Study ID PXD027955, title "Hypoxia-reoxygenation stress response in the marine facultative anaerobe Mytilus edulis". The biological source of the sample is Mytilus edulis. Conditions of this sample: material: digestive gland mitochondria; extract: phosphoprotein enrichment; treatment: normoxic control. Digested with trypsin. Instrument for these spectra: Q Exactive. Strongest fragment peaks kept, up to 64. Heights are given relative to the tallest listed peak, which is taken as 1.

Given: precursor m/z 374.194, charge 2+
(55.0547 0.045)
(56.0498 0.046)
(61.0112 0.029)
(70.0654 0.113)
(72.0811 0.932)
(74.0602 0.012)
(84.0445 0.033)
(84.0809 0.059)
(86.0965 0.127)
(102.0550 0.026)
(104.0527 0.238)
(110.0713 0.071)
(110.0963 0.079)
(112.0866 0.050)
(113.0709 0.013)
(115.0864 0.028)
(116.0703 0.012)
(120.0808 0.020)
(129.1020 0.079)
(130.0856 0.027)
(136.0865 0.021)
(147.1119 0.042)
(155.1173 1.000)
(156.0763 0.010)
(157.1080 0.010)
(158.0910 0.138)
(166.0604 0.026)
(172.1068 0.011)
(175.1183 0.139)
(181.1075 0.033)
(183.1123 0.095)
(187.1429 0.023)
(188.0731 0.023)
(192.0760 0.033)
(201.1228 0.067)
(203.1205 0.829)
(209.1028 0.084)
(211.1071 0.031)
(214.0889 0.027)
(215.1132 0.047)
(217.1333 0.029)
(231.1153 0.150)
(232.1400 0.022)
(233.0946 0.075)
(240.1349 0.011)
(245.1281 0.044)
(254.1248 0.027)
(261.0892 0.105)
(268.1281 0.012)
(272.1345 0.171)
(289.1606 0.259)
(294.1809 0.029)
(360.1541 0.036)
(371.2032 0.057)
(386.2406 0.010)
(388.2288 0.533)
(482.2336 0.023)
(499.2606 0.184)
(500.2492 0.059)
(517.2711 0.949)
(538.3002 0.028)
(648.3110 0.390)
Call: VMEVGGR 0.99
Bond coverage: 6 of 6
Protein match: Pyruvate kinase (MEDL_53070, A0A8S3U4G4)
Protein positions: 289-295
Order not fixed by the main ion series: none
Interpreted peaks: y5 (517.27), Imm-V (72.08), a2 (203.12), y4 (388.23), y6 (648.31), y3 (289.16), Imm-M (104.05), y5-H2O (499.26), y3-NH3 (272.13), b2 (231.12), y1 (175.12), y1-NH3 (158.09), int ME (261.09), int ME-CO (233.09), y5-NH3 (500.25), y4-NH3 (371.20), Imm-R-NH3 (112.09), y2-NH3 (215.11), b3 (360.15), Imm-E-H2O (84.04), Imm-E (102.06), y2 (232.14), y1-H2O (157.11)